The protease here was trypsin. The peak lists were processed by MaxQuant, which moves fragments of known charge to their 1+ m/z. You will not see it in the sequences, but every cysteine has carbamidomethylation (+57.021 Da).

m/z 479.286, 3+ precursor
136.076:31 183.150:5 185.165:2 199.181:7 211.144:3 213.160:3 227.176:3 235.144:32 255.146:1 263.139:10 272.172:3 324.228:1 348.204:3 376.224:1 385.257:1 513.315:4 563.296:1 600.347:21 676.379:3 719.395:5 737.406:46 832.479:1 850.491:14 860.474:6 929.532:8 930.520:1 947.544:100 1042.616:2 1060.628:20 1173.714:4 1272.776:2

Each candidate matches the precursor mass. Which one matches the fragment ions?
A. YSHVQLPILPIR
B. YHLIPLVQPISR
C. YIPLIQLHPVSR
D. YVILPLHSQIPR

Choice D, YVILPLHSQIPR. Matches among the b and y ions: 2 for A, 2 for B, 1 for C and 12 for D.

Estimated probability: 0.99
Fragment ions:
Y immonium	136.076
int. LP-CO	183.150
int. VI-CO	185.165
int. IL-CO	199.181
int. LP	211.144
int. VI	213.160
int. IL	227.176
a2	235.144
y2-NH3	255.146
b2	263.139
y2	272.172
int. ILP	324.228
int. PLH	348.204
b3	376.224
y3	385.257
y4	513.315
int. PLHSQ	563.296
y5	600.347
int. PLHSQI	676.379
y6-H2O	719.395
y6	737.406
y7-H2O	832.479
y7	850.491
y8-H2O	929.532
y8-NH3	930.520
y8	947.544
y9-H2O	1042.616
y9	1060.628
y10	1173.714
y11	1272.776